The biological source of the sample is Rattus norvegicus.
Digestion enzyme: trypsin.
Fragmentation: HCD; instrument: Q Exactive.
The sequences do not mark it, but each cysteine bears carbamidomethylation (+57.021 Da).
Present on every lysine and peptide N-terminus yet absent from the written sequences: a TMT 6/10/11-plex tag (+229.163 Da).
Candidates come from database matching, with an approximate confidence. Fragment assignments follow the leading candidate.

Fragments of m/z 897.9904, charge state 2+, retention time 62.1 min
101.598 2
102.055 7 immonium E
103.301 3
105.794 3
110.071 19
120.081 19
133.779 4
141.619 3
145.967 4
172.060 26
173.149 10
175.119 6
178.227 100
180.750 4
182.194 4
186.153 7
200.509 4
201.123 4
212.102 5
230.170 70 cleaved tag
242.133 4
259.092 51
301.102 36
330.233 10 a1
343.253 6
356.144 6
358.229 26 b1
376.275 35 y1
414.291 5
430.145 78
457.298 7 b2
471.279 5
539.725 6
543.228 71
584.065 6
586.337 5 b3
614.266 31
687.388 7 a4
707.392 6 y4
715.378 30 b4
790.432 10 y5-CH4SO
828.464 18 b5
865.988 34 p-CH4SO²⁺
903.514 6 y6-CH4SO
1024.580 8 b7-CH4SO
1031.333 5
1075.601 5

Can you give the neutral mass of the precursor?
1793.966 Da, where the mass equals 2 times (m/z − 1.00728).

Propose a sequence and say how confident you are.
QVEELLM[Oxidation]AMEK
Estimated probability: 0.98